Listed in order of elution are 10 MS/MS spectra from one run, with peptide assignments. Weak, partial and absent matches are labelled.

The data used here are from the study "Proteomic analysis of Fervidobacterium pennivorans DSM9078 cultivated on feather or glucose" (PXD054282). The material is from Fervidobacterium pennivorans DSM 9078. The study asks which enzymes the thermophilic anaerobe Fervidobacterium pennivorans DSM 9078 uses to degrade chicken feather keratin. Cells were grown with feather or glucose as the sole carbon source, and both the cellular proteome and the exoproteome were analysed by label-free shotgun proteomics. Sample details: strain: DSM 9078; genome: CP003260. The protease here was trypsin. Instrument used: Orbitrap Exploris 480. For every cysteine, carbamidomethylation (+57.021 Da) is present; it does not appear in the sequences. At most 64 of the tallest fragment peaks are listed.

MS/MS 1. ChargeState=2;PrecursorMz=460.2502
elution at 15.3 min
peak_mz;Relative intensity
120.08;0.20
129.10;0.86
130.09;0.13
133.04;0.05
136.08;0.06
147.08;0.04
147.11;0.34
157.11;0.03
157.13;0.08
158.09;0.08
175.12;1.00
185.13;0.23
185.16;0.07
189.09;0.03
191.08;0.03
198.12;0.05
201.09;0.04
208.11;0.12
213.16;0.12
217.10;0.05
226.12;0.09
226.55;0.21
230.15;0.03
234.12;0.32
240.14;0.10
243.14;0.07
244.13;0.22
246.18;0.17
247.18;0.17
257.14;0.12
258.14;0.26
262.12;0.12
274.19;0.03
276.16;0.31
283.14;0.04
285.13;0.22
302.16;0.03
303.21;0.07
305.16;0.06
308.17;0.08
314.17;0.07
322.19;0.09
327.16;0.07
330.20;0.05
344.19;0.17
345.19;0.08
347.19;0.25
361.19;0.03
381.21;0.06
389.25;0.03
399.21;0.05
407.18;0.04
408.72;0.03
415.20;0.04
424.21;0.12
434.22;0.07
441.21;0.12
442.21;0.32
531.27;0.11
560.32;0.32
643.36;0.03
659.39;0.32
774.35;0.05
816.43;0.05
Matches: not identified
Measured neutral mass: 918.486 Da

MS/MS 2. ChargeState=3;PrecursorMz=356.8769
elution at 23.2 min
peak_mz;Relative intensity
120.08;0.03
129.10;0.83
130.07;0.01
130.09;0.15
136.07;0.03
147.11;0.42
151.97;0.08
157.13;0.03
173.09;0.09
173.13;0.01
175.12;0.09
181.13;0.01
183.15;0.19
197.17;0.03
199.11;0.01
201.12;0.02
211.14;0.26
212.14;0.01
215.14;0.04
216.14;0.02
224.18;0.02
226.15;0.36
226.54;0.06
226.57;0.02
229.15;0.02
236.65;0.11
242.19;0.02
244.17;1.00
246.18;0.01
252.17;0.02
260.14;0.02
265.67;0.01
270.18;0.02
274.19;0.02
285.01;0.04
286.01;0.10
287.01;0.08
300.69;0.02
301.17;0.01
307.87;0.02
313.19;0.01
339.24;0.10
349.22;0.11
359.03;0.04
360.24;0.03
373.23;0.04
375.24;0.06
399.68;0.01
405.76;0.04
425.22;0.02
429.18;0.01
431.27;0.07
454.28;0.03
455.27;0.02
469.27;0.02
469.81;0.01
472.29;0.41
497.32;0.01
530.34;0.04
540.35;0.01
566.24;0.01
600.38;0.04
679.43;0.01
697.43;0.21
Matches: unknown
Measured neutral mass: 1067.609 Da
Seems to contain ions of: MKIPKPTVR, charge 3, m/z 357.22; its peaks: y1 175.12, b2 260.14, y2 274.19, b3 373.23, y3 375.24, y4 472.29, y5 600.38, y6 697.43

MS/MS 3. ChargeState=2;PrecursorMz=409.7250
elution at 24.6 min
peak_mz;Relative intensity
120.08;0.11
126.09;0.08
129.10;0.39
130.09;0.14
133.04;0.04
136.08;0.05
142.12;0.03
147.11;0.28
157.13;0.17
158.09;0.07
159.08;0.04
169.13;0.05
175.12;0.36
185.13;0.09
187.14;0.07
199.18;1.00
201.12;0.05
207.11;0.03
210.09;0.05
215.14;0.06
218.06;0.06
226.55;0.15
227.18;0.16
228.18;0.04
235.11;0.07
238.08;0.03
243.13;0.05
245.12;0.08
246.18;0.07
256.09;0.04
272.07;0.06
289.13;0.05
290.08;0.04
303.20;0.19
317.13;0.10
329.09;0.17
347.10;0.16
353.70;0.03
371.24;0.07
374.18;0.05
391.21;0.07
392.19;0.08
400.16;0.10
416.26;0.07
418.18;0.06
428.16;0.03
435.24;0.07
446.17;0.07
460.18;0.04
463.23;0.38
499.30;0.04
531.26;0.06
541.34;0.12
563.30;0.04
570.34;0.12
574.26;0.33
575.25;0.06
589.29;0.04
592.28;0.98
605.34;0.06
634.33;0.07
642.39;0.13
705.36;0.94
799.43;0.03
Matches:
1. LLECGVK	98%
Calculated monoisotopic mass: 817.4368 Da; Cleavages seen: 6 of 6; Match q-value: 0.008; Measured neutral mass: 817.435 Da
Annotated peaks:
129.10,y1-H2O
130.09,y1-NH3
133.04,C(cam) immonium
147.11,y1
199.18,a2
215.14,internal LE-CO
218.06,internal CG
227.18,b2
243.13,internal LE
246.18,y2
272.07,internal EC-H2O
290.08,internal EC
303.20,y3
317.13,internal CGV
329.09,internal ECG-H2O
347.10,internal ECG
460.18,internal LECG
463.23,y4
574.26,y5-H2O
575.25,y5-NH3
592.28,y5
705.36,y6
Probably mixed in: ALAM(ox)GALR, charge 2, m/z 409.73; its peaks: y1 175.12, b2 185.13, y4 416.26, b6 531.26, y5 563.30, y6 634.33

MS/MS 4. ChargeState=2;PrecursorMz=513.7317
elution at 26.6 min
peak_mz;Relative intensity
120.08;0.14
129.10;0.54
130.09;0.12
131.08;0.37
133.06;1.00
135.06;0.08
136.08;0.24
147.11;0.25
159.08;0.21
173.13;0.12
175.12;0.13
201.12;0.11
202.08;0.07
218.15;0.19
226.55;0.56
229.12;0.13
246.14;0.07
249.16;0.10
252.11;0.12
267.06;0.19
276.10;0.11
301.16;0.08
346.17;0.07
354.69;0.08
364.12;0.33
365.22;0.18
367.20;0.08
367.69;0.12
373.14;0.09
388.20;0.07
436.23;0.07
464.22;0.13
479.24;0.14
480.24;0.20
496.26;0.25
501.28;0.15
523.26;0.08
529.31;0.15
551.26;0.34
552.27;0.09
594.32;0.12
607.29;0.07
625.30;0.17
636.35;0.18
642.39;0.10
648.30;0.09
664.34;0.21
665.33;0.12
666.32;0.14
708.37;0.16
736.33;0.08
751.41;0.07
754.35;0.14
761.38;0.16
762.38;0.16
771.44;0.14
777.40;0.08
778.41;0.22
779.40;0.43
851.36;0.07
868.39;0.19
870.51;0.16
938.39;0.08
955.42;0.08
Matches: unknown
Measured neutral mass: 1025.449 Da

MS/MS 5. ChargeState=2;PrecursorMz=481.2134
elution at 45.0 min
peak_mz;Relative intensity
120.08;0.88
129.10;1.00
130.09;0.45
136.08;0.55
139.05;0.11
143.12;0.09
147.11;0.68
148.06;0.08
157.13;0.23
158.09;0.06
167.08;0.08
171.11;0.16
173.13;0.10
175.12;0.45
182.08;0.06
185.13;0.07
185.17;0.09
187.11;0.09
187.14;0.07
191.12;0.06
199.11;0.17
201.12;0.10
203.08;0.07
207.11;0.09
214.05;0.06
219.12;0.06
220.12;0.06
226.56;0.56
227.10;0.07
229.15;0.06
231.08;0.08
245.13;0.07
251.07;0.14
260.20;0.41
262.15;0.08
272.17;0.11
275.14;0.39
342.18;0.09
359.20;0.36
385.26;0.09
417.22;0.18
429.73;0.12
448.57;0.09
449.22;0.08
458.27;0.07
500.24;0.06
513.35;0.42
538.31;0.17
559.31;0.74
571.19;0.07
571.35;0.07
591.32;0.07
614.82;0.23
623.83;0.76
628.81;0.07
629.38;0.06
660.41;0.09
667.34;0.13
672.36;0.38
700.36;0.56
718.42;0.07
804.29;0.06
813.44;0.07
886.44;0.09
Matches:
1. M(ox)M(ox)EFMLK	99%
Calculated monoisotopic mass: 960.4119 Da; Cleavages seen: 5 of 6; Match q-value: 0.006; Measured neutral mass: 960.412 Da
Annotated peaks:
120.08,F immonium
129.10,y1-H2O
130.09,y1-NH3
147.11,y1
231.08,b2-CH4SO
260.20,y2
538.31,y4
571.19,b4
667.34,y5

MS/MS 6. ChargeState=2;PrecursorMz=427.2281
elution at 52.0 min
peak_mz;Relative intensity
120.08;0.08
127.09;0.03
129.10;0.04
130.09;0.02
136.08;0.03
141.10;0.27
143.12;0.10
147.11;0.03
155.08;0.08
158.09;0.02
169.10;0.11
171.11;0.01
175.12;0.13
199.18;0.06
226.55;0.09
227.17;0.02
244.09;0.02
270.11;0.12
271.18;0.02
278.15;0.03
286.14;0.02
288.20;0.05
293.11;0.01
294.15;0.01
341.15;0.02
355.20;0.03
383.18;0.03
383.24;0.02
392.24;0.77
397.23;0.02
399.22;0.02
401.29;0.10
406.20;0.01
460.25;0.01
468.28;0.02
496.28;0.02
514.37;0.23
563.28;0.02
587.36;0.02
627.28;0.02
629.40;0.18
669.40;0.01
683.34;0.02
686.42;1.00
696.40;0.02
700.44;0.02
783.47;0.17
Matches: no peptide assigned
Measured neutral mass: 852.442 Da

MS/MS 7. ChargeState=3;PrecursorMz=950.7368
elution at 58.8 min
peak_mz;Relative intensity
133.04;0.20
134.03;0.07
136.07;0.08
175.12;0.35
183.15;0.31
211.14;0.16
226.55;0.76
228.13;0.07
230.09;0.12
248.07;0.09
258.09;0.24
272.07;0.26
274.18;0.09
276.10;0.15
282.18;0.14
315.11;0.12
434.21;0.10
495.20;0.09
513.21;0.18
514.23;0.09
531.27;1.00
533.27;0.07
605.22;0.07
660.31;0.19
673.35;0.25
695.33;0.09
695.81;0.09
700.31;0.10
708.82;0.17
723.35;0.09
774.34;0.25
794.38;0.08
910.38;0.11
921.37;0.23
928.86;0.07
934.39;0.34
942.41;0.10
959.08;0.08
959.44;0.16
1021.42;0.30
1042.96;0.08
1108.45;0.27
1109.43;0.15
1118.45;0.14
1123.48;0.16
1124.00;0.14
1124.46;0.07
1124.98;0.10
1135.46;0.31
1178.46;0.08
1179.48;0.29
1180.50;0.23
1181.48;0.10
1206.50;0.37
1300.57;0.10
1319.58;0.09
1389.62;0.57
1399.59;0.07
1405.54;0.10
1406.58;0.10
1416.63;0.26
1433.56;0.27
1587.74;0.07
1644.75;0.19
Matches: unassigned
Measured neutral mass: 2849.189 Da

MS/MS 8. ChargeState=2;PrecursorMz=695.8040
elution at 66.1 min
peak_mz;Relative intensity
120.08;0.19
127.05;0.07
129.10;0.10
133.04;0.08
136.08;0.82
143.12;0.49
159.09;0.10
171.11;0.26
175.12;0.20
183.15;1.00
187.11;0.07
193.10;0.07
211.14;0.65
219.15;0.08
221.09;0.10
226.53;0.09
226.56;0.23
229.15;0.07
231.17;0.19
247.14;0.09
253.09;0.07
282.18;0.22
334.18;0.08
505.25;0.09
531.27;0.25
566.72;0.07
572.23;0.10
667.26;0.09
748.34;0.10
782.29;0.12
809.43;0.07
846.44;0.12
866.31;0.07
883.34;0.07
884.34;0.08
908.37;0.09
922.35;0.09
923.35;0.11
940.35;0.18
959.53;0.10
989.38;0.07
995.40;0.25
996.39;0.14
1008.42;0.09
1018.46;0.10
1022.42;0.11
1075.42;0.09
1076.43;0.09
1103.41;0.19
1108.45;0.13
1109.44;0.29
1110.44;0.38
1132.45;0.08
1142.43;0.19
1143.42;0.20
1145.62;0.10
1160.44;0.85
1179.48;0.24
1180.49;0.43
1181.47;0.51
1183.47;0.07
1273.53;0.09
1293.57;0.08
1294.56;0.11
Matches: unknown
Measured neutral mass: 1389.593 Da

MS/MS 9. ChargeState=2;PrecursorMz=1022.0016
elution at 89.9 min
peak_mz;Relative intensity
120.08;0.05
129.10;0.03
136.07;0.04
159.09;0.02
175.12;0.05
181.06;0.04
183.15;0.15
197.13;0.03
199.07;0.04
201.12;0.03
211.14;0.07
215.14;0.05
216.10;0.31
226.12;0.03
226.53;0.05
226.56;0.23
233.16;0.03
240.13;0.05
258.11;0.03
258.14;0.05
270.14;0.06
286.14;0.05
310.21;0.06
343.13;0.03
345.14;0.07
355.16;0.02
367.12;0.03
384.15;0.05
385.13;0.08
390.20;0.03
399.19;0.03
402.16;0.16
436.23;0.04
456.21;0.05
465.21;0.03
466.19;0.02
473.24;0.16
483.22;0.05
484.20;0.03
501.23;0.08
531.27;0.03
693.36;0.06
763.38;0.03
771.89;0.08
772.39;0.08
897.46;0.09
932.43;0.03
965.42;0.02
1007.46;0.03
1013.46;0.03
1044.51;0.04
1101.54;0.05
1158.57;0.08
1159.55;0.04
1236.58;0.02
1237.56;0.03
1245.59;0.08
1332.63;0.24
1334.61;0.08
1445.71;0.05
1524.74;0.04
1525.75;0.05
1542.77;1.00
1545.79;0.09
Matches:
1. EGVNTYNEIM(ox)RVGELFR	30%
2. other	70%
Measured neutral mass: 2041.989 Da
Annotated peaks:
120.08,F immonium
136.07,Y immonium
175.12,y1
258.14,a3
286.14,b3
473.24,a5
483.22,b5-H2O
484.20,b5-NH3
501.23,b5
763.38,y12-NH3(2+)
771.89,y12(2+)
772.39,y12(2+)+i
1525.75,y12-NH3
1542.77,y12

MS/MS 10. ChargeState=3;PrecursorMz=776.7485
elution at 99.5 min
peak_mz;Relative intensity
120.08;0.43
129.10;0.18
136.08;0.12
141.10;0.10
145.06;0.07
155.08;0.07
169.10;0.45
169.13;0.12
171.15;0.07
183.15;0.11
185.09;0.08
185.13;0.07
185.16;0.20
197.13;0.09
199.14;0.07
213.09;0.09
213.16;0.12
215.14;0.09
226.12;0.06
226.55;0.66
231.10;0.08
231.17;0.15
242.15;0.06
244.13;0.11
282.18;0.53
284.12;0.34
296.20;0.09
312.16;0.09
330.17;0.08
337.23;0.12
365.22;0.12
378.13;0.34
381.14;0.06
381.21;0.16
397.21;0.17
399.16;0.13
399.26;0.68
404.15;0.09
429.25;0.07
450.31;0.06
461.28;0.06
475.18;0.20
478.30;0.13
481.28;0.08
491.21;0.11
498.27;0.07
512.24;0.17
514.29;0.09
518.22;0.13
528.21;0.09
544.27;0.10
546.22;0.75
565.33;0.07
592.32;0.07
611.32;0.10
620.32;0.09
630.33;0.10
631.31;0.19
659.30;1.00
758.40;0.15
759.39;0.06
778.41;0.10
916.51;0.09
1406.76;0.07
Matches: none found
Measured neutral mass: 2327.224 Da